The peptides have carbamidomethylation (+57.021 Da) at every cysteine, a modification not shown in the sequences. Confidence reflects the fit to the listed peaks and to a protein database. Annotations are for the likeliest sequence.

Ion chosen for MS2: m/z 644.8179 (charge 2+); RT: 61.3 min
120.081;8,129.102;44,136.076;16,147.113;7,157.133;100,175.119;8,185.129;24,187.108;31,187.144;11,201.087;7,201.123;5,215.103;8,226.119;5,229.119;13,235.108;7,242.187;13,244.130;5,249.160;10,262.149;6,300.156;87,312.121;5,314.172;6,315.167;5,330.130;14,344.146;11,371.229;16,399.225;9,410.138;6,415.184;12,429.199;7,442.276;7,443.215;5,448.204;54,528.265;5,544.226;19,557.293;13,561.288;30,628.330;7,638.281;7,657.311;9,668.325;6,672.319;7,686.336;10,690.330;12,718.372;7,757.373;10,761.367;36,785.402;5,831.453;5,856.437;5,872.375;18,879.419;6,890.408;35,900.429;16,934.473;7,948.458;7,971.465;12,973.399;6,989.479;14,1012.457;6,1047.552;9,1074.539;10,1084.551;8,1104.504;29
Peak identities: y4+ (448.204), y5+ (561.288), y6+ (690.330), y7+ (761.367), y8+ (890.408), y9+ (989.479), y10+ (1104.504), b2+ (185.129), b3+ (300.156), b4+ (399.225), b5+ (528.265), b10+ (1084.551), y6-H2O+ (672.319), y9-H2O+ (971.465), a2+ (157.133), a4+ (371.229), internal DV-CO (187.108), internal EA (201.087), internal ID-CO (201.123), internal DV (215.103), internal ID (229.119), internal IK (242.187), internal KD (244.130), internal EAE-H2O (312.121), internal AEI (314.172), internal KDA (315.167), internal EAE (330.130), internal DVE (344.146), internal DVEA (415.184), internal VEAE (429.199), internal EAEI (443.215)
Interpretation: AIDVEAEIKDAD
Est. probability: 0.99
PTMs: none | Error: +1.4 ppm | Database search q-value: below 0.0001 | Precursor neutral mass: 1287.621 Da | Stretches of unproven order: A1-I2, K9-D10, A11-D12

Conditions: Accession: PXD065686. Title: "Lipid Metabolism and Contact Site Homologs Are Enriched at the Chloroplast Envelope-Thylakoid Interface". This one is from Lathyrus oleraceus. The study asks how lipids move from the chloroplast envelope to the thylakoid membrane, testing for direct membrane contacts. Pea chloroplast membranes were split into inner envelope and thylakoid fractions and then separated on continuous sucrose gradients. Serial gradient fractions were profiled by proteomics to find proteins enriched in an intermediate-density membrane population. Experimental condition: material: chloroplast membrane fraction; extract: sucrose gradient membrane fraction, in-gel tryptic digest. The peptides result from digestion with trypsin. Acquisition was done on Orbitrap Eclipse.